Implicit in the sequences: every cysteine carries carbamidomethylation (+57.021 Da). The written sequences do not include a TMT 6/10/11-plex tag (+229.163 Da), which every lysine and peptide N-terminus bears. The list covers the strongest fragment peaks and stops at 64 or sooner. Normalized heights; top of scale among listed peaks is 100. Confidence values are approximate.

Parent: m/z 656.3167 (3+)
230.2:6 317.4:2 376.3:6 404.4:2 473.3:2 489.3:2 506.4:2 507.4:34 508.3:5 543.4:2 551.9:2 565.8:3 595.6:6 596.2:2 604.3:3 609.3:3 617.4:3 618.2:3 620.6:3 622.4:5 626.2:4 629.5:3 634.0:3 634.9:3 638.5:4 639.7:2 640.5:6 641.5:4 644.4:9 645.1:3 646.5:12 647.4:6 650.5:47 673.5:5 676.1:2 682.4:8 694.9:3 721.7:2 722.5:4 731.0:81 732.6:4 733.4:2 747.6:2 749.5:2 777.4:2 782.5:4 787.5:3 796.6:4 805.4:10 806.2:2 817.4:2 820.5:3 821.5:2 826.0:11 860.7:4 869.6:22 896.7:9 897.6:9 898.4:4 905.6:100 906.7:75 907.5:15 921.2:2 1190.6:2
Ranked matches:
1. SSVNCPFSSQDMK with a sodium ion in place of a proton (+21.982 Da); the site is not settled | 90%
Source protein: ATP-dependent RNA helicase A (DHX9, Q08211)
Species: Homo sapiens
Neutral mass: 1965.928 Da
Identified fragments: b1 at 317.4; b2 at 404.4; y2 at 507.4; y2 isotope at 508.3; b4 at 617.4; y3 at 644.4; prec-H2O+++ at 650.5; y9++ at 676.1; b11++ at 731.0; b5 at 777.4; y11++ at 782.5; b12++ at 796.6; y12++ at 826.0; y8 at 1190.6

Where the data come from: The sample is from Homo sapiens. Digestion: trypsin. These are CID spectra acquired on Orbitrap Fusion Lumos. Fragment m/z values are accurate only to about 0.5.